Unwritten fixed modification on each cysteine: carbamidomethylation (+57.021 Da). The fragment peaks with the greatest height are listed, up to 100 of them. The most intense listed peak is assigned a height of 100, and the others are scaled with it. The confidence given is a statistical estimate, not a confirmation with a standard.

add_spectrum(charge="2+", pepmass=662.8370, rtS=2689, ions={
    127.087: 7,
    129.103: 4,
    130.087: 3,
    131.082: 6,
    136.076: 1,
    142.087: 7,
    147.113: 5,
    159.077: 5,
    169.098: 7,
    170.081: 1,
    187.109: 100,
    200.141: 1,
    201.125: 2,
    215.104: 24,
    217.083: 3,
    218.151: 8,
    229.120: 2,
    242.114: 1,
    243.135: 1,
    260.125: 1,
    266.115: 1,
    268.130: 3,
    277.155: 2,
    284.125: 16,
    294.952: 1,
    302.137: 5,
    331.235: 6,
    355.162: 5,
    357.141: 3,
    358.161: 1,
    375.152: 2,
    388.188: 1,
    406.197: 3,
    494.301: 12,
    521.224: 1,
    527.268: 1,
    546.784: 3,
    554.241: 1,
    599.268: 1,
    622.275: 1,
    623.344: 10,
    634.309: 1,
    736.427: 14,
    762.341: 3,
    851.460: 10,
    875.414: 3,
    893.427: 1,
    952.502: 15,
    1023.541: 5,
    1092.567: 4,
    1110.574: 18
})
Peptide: N[Deamidated]VSATDIEYLAK
Certainty: 0.99
Modified residues: deamidation on N1
Formula: C58H93N13O22
Monoisotopic mass: 1323.6558 Da
Matched intensity: 87%
Protein: Hyaluronidase-4 (HYAL4, Q2M3T9)
Location: 177-188
Neutral mass: 1323.659 Da
Order taken from the database: N1-V2
Peak assignments: 187.109: a(2) | 215.104: b(2) | 1110.574: y(10) | 284.125: b(3)-18 | 952.502: y(8) | 736.427: y(6) | 494.301: y(4) | 851.460: y(7) | 623.344: y(5) | 218.151: y(2) | 131.082: SA-28 internal | 331.235: y(3) | 355.162: b(4)-18 | 147.113: y(1) | 302.137: b(3) | 159.077: SA internal | 1023.541: y(9) | 1092.567: y(10)-18 | 129.103: y(1)-18 | 130.087: y(1)-17 | 217.083: TD internal | 406.197: IEY internal | 546.784: y(10)-18^2 | 375.152: SATD internal | 229.120: DI internal | 201.125: y(2)-17 | 277.155: YL internal | 243.135: IE internal | 358.161: DIE internal | 260.125: SAT internal | 521.224: DIEY internal | 242.114: SAT-18 internal | 388.188: IEY-18 internal | 136.076: imm(Y) | 200.141: y(2)-18

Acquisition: The sample analysed here came from Homo sapiens. Proteins were subjected to digestion with trypsin. Fragmentation type: HCD.